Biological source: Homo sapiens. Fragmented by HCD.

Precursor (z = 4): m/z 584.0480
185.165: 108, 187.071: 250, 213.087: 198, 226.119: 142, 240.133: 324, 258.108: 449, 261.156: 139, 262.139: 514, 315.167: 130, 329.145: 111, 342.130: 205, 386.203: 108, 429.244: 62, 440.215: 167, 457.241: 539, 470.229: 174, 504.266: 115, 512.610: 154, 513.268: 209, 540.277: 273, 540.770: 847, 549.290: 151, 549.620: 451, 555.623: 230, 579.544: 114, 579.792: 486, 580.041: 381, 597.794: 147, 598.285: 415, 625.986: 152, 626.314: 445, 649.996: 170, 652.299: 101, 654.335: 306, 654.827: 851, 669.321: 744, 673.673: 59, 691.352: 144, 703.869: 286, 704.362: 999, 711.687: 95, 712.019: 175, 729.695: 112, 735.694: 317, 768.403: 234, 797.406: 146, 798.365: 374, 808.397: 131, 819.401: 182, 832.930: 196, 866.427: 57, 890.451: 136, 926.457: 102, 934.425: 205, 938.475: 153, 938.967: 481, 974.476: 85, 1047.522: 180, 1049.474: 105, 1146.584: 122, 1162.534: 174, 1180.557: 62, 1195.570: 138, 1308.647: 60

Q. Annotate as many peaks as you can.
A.
262.14 y2 +N[Deamidated]K
504.27 y4 +IE
540.77 y9^2+
1195.57 y10 +D
598.29 y10^2+
1308.65 y11 +L
654.83 y11^2+
704.36 y12^2+ +V
768.40 y13^2+ +K
512.61 y13^3+
832.93 y14^2+ +E
555.62 y14^3+
890.45 y15^2+ +D
938.97 y16^2+ +P
626.31 y16^3+
974.48 y17^2+ +A
650.00 y17^3+
673.67 y18^3+ +A
712.02 y19^3+ +D
735.69 y20^3+ +A
315.17 b3 +KAD
386.20 b4 +A
457.24 b5 +A
669.32 b7 +PD
798.37 b8 +E
926.46 b9 +K
513.27 b10^2+ +V
691.35 b19^3+
729.70 b20^3+ +N[Deamidated]
440.22 b5-NH3
652.30 b7-NH3
429.24 a5
579.54 precursor-H2O^4+
579.79 precursor-NH3^4+
187.07 internal-AD
213.09 internal-PD
240.13 internal-AAP
258.11 internal-ADA
329.15 internal-ADAA
342.13 internal-PDE
470.23 internal-PDEK
580.04 precursor-NH3^4+ iso1

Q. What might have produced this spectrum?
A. KADAAPDEKVLDSGFREIEN[Deamidated]K
Confidence in the match: 99%

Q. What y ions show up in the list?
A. y2, y4, y9, y10, y11, y12, y13, y14, y15, y16, y17, y18, y19 and y20.

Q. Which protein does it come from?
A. Polymeric immunoglobulin receptor (PIGR, P01833), residues 577 to 597.

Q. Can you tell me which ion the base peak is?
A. The peak at m/z 704.362 is y12^2+: the last 12 residues (VLDSGFREIENK), charge 2+.

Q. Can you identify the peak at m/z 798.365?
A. That's b8 at m/z 798.365, in other words the first 8 residues (KADAAPDE), charge 1+.